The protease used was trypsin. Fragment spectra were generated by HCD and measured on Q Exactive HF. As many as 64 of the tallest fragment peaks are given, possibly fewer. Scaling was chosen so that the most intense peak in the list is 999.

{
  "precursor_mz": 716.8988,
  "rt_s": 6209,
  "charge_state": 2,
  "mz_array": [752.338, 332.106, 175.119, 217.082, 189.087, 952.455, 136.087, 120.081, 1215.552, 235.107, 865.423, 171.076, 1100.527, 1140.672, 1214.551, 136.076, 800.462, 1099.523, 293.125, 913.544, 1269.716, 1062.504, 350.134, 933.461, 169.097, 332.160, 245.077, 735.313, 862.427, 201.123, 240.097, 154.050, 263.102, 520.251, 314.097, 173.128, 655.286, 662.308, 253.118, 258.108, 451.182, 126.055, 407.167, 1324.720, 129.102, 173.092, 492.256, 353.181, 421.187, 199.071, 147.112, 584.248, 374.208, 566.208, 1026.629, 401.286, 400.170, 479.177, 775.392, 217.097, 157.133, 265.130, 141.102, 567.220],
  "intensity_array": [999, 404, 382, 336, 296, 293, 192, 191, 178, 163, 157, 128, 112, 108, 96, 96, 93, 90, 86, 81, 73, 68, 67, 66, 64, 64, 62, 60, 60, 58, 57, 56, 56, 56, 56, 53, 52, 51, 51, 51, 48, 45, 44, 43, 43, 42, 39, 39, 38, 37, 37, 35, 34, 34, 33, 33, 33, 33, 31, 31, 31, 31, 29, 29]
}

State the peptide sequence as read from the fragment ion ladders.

With m/z 716.8988 and charge 2+, the precursor has a neutral mass of 1431.783 Da.

y series from the C-terminal end, starting value H2O + H+ (19.018):
y1 175.119: +156.101 = R
y3 401.286: +226.167 = a mass that would fit L/I + L/I
y ion 800.462: +399.176 = an open gap
y ion 913.544: +113.082 = L/I
y ion 1026.629: +113.085 = L/I
y ion 1140.672: +114.043 = N
y ion 1269.716: +129.044 = E
Last y -> MH+ (whole peptide): 163.07 = a mass that would fit Y

b series, reading in from the N-terminus, initial value a proton (1.007):
b2 293.125: +292.118 = a mass that would fit E + Y
b3 407.167: +114.042 = N
b4 520.251: +113.084 = L/I

Result: <gap 163.07>ENLL<gap 399.176><gap 226.167>R, incomplete where a mass is shown. L = Leu or Ile.

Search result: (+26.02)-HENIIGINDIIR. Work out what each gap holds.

- (+26.02)-H: calculated 163.075, observed 163.07
- GIND: calculated 399.175, observed 399.176
- II: calculated 226.168, observed 226.167
Peptide mass: 1431.783 Da (calculated).

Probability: 0.90
Matched peaks: 175.119 = y1 | 401.286 = y3 | 800.462 = y7 | 913.544 = y8 | 1026.629 = y9 | 1140.672 = y10 | 1269.716 = y11 | 293.125 = b2 | 407.167 = b3 | 520.251 = b4 | 136.087 = a1 | 265.130 = a2 | 492.256 = a4